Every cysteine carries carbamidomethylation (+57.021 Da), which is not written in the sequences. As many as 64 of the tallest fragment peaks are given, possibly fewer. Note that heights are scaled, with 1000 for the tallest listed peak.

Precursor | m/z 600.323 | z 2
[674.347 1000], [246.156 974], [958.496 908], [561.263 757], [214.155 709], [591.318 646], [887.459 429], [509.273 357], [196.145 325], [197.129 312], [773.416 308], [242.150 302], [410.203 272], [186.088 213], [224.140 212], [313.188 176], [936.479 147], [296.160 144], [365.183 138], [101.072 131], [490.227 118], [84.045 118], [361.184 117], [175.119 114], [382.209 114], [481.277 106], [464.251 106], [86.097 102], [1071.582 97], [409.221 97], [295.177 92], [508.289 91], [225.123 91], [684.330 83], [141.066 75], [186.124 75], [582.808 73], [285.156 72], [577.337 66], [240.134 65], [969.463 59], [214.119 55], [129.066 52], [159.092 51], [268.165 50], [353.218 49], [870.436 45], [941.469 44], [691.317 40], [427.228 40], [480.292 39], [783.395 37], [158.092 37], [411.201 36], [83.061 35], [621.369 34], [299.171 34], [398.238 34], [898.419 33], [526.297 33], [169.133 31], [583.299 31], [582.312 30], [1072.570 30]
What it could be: {"QLANVIAEDAR": 0.99}
Chemical formula: C50H86N16O18
Calculated monoisotopic mass: 1198.6306 Da
Intensity explained: 82%
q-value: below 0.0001
Peak identities:
674.347,y6
246.156,y2
958.496,y9
561.263,y5
214.155,a2
591.318,parent-18^2
887.459,y8
509.273,b5-17
773.416,y7
242.150,b2
410.203,b4-17
186.088,int(AN)
224.140,b2-18
313.188,b3
936.479,b9-18
296.160,b3-17
101.072,a1
490.227,y4
84.045,immonium E-18
361.184,y3
175.119,y1
86.097,immonium L/I
1071.582,y10
409.221,b4-18
295.177,b3-18
508.289,b5-18
225.123,b2-17
186.124,int(NV-28)
285.156,int(ANV)
214.119,int(NV)
870.436,y8-17
941.469,y9-17
427.228,b4
158.092,y1-17
411.201,b4-17 iso1
621.369,b6-18
299.171,int(LAN)
398.238,int(LANV)
526.297,b5
1072.570,y10 iso1

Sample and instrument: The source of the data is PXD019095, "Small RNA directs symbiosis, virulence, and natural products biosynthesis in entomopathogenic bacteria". The origin of the sample is Photorhabdus laumondii. Proteins were proteolysed with trypsin. What were the spectra measured on? Q Exactive.